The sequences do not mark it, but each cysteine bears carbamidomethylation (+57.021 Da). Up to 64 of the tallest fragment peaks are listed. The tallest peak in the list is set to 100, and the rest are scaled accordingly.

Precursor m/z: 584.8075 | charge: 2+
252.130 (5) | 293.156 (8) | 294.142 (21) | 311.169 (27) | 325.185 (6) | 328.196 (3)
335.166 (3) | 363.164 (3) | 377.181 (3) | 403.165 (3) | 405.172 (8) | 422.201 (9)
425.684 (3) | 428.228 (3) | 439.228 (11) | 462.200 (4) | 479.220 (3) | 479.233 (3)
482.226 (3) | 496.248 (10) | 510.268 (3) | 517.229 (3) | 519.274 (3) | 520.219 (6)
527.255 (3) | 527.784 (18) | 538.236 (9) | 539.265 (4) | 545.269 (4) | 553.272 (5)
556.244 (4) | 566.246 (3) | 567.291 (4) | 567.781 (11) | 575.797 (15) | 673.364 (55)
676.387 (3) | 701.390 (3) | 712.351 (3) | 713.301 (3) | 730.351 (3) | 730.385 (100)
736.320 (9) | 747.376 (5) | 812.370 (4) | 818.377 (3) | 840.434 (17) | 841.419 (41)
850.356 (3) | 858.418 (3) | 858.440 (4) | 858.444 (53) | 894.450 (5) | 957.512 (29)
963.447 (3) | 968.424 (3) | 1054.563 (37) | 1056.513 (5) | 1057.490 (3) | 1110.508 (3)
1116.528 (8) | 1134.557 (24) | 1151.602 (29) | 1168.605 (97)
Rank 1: NPVQGPPGFQK - 0.99
PTMs: none | Chemical formula: C53H81N15O15 | Calculated mass: 1167.6037 Da | Mass error: -2.7 ppm | Intensity explained: 71% | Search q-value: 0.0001 | From protein: Competence/damage-inducible protein CinA (CCNA_02756, A0A0H3CBF9)
Identified fragments:
252.130 (5) "n/a" | 293.156 (8) "b3-H2O" | 294.142 (21) "b3-NH3" | 311.169 (27) "b3" | 325.185 (6) "internal-PVQ" | 328.196 (3) "n/a"
335.166 (3) "n/a" | 363.164 (3) "n/a" | 377.181 (3) "n/a" | 403.165 (3) "n/a" | 405.172 (8) "n/a" | 422.201 (9) "b4-NH3"
425.684 (3) "n/a" | 428.228 (3) "n/a" | 439.228 (11) "b4" | 462.200 (4) "n/a" | 479.220 (3) "b5-NH3" | 479.233 (3) "n/a"
482.226 (3) "n/a" | 496.248 (10) "b5" | 510.268 (3) "n/a" | 517.229 (3) "n/a" | 519.274 (3) "y10-NH3^2+" | 520.219 (6) "n/a"
527.255 (3) "internal-PPGFQ" | 527.784 (18) "y10^2+" | 538.236 (9) "n/a" | 539.265 (4) "n/a" | 545.269 (4) "n/a" | 553.272 (5) "n/a"
556.244 (4) "n/a" | 566.246 (3) "n/a" | 567.291 (4) "n/a" | 567.781 (11) "n/a" | 575.797 (15) "precursor-H2O^2+" | 673.364 (55) "y6"
676.387 (3) "n/a" | 701.390 (3) "n/a" | 712.351 (3) "n/a" | 713.301 (3) "n/a" | 730.351 (3) "b8-NH3" | 730.385 (100) "y7"
736.320 (9) "n/a" | 747.376 (5) "b8" | 812.370 (4) "n/a" | 818.377 (3) "n/a" | 840.434 (17) "n/a" | 841.419 (41) "y8-NH3"
850.356 (3) "n/a" | 858.418 (3) "n/a" | 858.440 (4) "n/a" | 858.444 (53) "y8" | 894.450 (5) "b9" | 957.512 (29) "y9"
963.447 (3) "n/a" | 968.424 (3) "n/a" | 1054.563 (37) "y10" | 1056.513 (5) "n/a" | 1057.490 (3) "n/a" | 1110.508 (3) "n/a"
1116.528 (8) "n/a" | 1134.557 (24) "n/a" | 1151.602 (29) "n/a" | 1168.605 (97) "precursor"

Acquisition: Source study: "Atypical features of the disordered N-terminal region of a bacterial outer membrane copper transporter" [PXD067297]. The sample was sourced from Caulobacter vibrioides NA1000. Conditions of this sample: strain: NA1000; medium: PYE. enzyme=trypsin. Instrument used: timsTOF Pro.